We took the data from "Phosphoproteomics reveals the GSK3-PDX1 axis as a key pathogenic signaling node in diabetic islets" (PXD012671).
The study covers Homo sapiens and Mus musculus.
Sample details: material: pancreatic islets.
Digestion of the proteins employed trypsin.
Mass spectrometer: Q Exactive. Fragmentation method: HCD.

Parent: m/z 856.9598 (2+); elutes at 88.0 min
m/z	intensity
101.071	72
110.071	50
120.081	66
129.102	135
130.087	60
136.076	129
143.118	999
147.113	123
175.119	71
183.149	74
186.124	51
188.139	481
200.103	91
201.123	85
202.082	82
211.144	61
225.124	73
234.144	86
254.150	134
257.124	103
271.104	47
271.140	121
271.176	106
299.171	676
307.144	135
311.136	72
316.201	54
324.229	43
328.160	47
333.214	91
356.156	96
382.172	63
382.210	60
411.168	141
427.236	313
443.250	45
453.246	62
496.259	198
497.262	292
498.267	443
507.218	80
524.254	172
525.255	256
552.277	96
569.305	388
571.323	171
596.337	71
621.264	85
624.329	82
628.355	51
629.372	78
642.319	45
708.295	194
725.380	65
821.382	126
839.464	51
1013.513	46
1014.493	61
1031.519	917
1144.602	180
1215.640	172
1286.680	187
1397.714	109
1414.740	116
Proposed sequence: (+57.02)-LQQAALPLLSNAEC(+57.02)K (about even, 40%); alternatively other (about even, 60%)
Precursor neutral mass: 1711.905 Da
Fragment annotation:
101.071	72	Imm-Q
110.071	50	none
120.081	66	none
129.102	135	y1-H2O
130.087	60	y1-NH3
136.076	129	none
143.118	999	a1
147.113	123	y1
175.119	71	none
183.149	74	int LP-CO
186.124	51	none
188.139	481	none
200.103	91	int QA
201.123	85	int LS
202.082	82	int SN
211.144	61	int LP
225.124	73	none
234.144	86	none
254.150	134	none
257.124	103	int QQ
271.104	47	none
271.140	121	int QAA
271.176	106	a2
299.171	676	b2
307.144	135	y2
311.136	72	none
316.201	54	none
324.229	43	int LPL
328.160	47	int QQA
333.214	91	none
356.156	96	none
382.172	63	none
382.210	60	none
411.168	141	none
427.236	313	none
443.250	45	none
453.246	62	none
496.259	198	none
497.262	292	none
498.267	443	b4
507.218	80	y4
524.254	172	none
525.255	256	none
552.277	96	b5-NH3
569.305	388	b5
571.323	171	none
596.337	71	int PLLSNA
621.264	85	y5
624.329	82	none
628.355	51	none
629.372	78	none
642.319	45	none
708.295	194	y6
725.380	65	none
821.382	126	y7
839.464	51	none
1013.513	46	y9-H2O
1014.493	61	y9-NH3
1031.519	917	y9
1144.602	180	y10
1215.640	172	y11
1286.680	187	y12
1397.714	109	y13-NH3
1414.740	116	y13